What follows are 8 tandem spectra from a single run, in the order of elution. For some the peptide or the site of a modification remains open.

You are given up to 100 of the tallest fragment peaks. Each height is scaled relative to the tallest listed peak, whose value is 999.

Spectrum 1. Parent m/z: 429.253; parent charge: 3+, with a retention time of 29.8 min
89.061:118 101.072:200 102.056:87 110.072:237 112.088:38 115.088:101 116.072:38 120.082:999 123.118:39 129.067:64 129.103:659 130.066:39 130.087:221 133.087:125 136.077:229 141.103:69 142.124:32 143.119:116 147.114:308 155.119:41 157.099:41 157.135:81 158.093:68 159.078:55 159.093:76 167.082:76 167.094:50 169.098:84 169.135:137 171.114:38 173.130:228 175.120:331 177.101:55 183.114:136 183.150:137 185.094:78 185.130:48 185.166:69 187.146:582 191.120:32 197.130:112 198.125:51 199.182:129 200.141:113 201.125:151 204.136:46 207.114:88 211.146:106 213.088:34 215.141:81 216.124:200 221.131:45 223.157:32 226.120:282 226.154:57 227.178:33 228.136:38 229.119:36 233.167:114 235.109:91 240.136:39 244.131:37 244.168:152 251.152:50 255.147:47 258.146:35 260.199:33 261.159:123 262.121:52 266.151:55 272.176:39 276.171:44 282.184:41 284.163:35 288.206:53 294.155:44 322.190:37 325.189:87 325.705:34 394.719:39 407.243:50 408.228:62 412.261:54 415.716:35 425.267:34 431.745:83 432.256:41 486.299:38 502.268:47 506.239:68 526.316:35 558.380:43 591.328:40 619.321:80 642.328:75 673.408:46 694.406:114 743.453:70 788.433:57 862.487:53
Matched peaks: 147.114 [y(1)] | 244.168 [y(2)] | 276.171 [y(4)++] | 325.705 [y(5)++] | 862.487 [y(7)] | 431.745 [y(7)++] | 197.130 [b(2)] | 325.189 [b(3)] | 129.103 [y(1)-H2O] | 130.087 [y(1)-NH3] | 226.154 [y(2)-H2O] | 169.135 [a(2)] | 101.072 [imm(Q)] | 110.072 [imm(H)]
Candidate peptides:
1) VPQVPDVH(+57.02)LPK | 0.40

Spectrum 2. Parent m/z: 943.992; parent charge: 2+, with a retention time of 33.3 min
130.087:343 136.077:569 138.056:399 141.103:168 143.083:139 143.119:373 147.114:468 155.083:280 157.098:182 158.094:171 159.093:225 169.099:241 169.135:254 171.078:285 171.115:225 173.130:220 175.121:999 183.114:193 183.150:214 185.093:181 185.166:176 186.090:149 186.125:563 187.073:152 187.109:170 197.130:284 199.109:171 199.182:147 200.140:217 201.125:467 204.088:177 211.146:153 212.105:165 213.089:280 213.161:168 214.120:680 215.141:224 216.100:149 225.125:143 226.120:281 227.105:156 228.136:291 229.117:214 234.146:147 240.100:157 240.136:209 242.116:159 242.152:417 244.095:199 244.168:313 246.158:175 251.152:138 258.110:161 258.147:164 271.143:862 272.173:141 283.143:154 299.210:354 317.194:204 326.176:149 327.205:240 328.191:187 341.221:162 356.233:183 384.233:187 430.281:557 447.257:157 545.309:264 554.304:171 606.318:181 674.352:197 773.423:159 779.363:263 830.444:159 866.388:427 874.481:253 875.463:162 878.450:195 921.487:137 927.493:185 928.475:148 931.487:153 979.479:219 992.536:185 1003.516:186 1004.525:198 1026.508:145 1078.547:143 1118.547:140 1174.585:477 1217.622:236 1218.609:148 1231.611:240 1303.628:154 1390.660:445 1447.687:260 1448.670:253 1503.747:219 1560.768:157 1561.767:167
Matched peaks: 175.121 [y(1)] | 246.158 [y(2)] | 317.194 [y(3)] | 430.281 [y(4)] | 545.309 [y(5)] | 674.352 [y(6)] | 773.423 [y(7)] | 1003.516 [y(9)] | 1174.585 [y(11)] | 1303.628 [y(12)] | 1390.660 [y(13)] | 1503.747 [y(14)] | 214.120 [b(2)] | 271.143 [b(3)] | 158.094 [y(1)-NH3] | 878.450 [y(17)-NH3++] | 186.125 [a(2)] | 1004.525 [y(9) M+1]
Candidate peptides:
1) (+57.02)-GVGIISEGNETVEDIAAR | 0.75

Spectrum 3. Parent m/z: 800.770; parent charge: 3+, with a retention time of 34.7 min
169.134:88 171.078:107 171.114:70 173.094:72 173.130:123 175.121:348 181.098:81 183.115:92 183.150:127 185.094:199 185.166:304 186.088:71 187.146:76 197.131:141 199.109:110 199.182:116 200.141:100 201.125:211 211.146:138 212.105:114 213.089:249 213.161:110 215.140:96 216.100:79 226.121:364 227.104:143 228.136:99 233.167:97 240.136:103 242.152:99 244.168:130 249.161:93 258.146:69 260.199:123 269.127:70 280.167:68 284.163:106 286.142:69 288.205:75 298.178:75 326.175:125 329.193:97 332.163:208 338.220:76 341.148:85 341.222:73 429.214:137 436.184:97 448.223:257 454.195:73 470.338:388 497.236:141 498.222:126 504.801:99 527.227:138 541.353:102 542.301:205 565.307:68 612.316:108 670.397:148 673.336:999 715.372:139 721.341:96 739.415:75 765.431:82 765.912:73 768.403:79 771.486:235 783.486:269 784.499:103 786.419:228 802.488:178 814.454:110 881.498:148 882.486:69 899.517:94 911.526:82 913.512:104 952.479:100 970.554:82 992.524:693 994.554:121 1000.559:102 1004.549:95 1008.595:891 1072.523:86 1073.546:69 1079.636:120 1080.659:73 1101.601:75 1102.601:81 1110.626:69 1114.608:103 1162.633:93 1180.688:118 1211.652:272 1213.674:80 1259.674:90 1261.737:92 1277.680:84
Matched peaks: 175.121 [y(1)] | 329.193 [y(3)] | 541.353 [y(5)] | 670.397 [y(6)] | 783.486 [y(7)] | 911.526 [y(8)] | 1008.595 [y(9)] | 504.801 [y(9)++] | 1079.636 [y(10)] | 1180.688 [y(11)] | 992.524 [y(20)++] | 200.141 [b(2)] | 715.372 [b(7)] | 786.419 [b(8)] | 1072.523 [b(12)] | 183.115 [b(2)-NH3] | 768.403 [b(8)-H2O] | 186.088 [int. GAG]
Candidate peptides:
1) AKSEAEVATGAGFTAPQIELVGPR with an M+1 precursor | 0.99

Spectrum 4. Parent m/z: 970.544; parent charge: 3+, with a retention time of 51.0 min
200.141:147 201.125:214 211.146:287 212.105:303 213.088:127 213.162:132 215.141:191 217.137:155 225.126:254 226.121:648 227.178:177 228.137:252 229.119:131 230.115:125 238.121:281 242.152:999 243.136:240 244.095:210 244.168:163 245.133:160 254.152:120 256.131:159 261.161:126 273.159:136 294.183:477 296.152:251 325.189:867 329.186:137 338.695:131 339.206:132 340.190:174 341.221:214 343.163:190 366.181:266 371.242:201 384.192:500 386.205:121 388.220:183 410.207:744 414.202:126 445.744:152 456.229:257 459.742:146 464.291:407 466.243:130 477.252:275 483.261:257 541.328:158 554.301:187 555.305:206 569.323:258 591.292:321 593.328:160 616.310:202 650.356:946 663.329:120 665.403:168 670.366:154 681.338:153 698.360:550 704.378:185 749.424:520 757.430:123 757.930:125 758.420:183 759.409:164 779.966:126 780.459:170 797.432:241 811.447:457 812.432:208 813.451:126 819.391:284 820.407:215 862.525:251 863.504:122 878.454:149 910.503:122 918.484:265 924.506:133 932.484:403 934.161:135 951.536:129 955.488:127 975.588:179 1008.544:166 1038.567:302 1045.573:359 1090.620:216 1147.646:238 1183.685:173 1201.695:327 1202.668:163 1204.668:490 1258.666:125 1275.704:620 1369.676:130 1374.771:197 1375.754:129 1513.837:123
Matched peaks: 294.183 [y(2)] | 464.291 [y(4)] | 593.328 [y(5)] | 650.356 [y(6)] | 749.424 [y(7)] | 975.588 [y(9)] | 1090.620 [y(10)] | 1147.646 [y(11)] | 1204.668 [y(12)] | 1275.704 [y(13)] | 1374.771 [y(14)] | 242.152 [b(2)] | 341.221 [b(3)] | 665.403 [b(6)] | 1038.567 [b(9)] | 1258.666 [y(13)-NH3] | 225.126 [b(2)-NH3] | 228.137 [int. VAG] | 238.121 [int. PGT-H2O] | 244.095 [int. GEG] | 256.131 [int. PGT] | 325.189 [int. QVP] | 329.186 [int. TQV] | 340.190 [int. ELP] | 343.163 [int. GGDL] | 384.192 [int. PGTQ] | 386.205 [int. GTQV] | 456.229 [int. PQVM] | 483.261 [int. PGTQV] | 554.301 [int. PGTQVA] | 698.360 [int. PQVMLE] | 555.305 [int. PGTQVA M+1]
Candidate peptides:
1) IQVPQVMLELPGTQVAGGDLLVGEGIFK with an M+1 precursor | 0.75
2) IQVPQVMLELPGTQ(+0.98)VAGGDLLVGEGIFK | 0.10

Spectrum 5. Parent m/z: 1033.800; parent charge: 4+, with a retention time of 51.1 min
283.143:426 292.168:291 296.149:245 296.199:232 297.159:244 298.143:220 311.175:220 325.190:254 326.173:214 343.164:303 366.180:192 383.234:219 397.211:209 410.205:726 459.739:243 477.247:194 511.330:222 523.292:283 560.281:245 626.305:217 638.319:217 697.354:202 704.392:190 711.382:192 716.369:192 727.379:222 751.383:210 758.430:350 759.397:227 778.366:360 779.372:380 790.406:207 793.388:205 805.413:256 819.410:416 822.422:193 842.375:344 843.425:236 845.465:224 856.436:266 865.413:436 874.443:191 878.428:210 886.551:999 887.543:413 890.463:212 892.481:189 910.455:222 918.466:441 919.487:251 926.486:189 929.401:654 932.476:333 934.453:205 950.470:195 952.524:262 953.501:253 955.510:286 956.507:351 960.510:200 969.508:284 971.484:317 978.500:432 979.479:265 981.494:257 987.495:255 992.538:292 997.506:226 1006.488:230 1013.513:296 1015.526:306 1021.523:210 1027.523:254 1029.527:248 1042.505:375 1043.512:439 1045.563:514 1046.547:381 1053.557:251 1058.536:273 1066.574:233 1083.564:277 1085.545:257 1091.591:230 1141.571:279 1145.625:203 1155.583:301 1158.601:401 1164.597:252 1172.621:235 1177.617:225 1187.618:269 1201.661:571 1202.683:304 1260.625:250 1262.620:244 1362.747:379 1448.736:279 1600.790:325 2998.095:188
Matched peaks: 523.292 [y(4)] | 638.319 [y(5)] | 842.375 [y(7)] | 929.401 [y(8)] | 1042.505 [y(9)] | 1155.583 [y(10)] | 1600.790 [y(14)] | 886.551 [b(8)] | 865.413 [y(8)-CH4SO] | 978.500 [y(9)-CH4SO] | 626.305 [y(11)-H2O++] | 1043.512 [y(9) M+1]
Candidate peptides:
1) IVYKPVSVPGQTLETFVGADVNTIVMTNLLSGM(+15.99)DYNVK with an M+3 precursor | 0.25
2) IVYKPVSVPGQTLETFVGADVN(+0.98)TIVMTNLLSGM(+15.99)DYNVK with an M+2 precursor | 0.20
3) IVYKPVSVPGQ(+0.98)TLETFVGADVNTIVMTNLLSGM(+15.99)DYNVK with an M+2 precursor | 0.05

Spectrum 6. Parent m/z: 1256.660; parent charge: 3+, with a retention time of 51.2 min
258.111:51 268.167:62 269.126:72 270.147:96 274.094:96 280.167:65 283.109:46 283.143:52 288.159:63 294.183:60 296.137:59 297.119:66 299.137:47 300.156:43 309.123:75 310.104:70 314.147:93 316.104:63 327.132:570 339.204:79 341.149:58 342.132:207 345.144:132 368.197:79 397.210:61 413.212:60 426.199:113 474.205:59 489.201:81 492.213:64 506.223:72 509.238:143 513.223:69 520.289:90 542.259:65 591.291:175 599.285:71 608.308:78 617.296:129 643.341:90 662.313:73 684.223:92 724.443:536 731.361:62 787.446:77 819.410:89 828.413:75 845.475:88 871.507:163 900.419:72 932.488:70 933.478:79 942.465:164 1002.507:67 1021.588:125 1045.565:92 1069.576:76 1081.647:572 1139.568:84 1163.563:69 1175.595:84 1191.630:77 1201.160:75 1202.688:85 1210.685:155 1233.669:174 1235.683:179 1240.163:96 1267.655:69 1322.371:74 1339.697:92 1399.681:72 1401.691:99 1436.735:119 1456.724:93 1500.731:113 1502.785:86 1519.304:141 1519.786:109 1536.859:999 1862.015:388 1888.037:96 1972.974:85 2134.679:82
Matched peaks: 724.443 [y(6)] | 871.507 [y(7)] | 1081.647 [y(9)] | 1210.685 [y(10)] | 1536.859 [y(13)] | 1862.015 [y(16)] | 1519.304 [y(26)++] | 345.144 [b(3)] | 731.361 [b(7)] | 828.413 [b(8)] | 1175.595 [b(11)] | 1002.507 [b(18)++] | 327.132 [b(3)-H2O] | 426.199 [b(4)-H2O] | 513.223 [b(5)-H2O] | 258.111 [int. QE] | 270.147 [int. TVS-H2O] | 288.159 [int. TVS] | 342.132 [int. N(+0.98)PE] | 489.201 [int. FN(+0.98)PE] | 617.296 [int. PEDFK]
Candidate peptides:
1) DQTVSLSPSLFN(+0.98)PEDFKPLDPTQEPIFPPELLR | 0.50
2) DQTVSLSPSLFNPEDFKPLDPTQEPIFPPELLR with an M+1 precursor | 0.10

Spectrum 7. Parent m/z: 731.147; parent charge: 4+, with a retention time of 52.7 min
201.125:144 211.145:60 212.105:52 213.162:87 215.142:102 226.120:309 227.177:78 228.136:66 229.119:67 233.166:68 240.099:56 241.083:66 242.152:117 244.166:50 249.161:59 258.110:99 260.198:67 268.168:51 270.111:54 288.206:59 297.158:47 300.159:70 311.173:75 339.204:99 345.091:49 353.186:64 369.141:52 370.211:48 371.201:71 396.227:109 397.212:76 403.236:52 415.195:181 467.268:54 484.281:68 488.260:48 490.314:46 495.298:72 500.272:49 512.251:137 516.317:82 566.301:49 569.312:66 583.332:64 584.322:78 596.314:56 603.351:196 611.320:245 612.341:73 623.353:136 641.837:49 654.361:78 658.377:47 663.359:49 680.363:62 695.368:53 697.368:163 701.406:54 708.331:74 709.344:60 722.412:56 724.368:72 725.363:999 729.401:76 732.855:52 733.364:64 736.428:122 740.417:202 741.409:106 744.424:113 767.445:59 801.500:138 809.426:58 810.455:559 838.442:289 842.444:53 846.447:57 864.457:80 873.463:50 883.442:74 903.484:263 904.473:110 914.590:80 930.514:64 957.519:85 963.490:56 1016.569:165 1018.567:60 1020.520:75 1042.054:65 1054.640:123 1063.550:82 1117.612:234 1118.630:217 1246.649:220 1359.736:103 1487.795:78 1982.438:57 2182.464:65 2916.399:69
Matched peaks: 403.236 [y(3)] | 516.317 [y(4)] | 603.351 [y(5)] | 740.417 [y(6)] | 903.484 [y(7)] | 1016.569 [y(8)] | 1117.612 [y(9)] | 1246.649 [y(10)] | 1359.736 [y(11)] | 680.363 [y(11)++] | 1487.795 [y(12)] | 1042.054 [y(17)++] | 415.195 [b(3)] | 512.251 [b(4)] | 611.320 [b(5)] | 725.363 [b(6)] | 838.442 [b(7)] | 1063.550 [b(9)] | 722.412 [y(6)-H2O] | 500.272 [y(8)-NH3++] | 297.158 [b(5)-H2O++] | 708.331 [b(6)-NH3] | 697.368 [a(6)] | 810.455 [a(7)] | 311.173 [int. PVN] | 339.204 [int. IPQ] | 370.211 [int. QLQ] | 467.268 [int. PQLQ] | 724.368 [int. PQLQEQ]
Candidate peptides:
1) REEPVNIPQLQEQIETLYHSLLDR with an M+1 precursor | 0.98

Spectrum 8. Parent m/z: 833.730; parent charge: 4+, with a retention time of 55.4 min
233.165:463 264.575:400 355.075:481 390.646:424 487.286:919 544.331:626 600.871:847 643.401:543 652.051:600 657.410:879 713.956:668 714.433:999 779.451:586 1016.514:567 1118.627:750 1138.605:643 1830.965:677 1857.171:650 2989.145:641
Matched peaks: 643.401 [y(6)] | 714.433 [y(7)] | 1118.627 [y(10)] | 487.286 [b(8)++]
Candidate peptides:
1) IREHVPQLLLLLMAGPSEDVYLQAANALVR with an M+2 precursor | 0.45
2) IREHVPQ(+0.98)LLLLLMAGPSEDVYLQAANALVR with an M+1 precursor | 0.15

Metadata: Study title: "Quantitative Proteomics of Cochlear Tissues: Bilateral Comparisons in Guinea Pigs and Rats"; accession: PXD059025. The study covers Rattus norvegicus and Cavia porcellus. Digested with trypsin. Tandem mass spectra were obtained on Q Exactive by means of HCD fragmentation.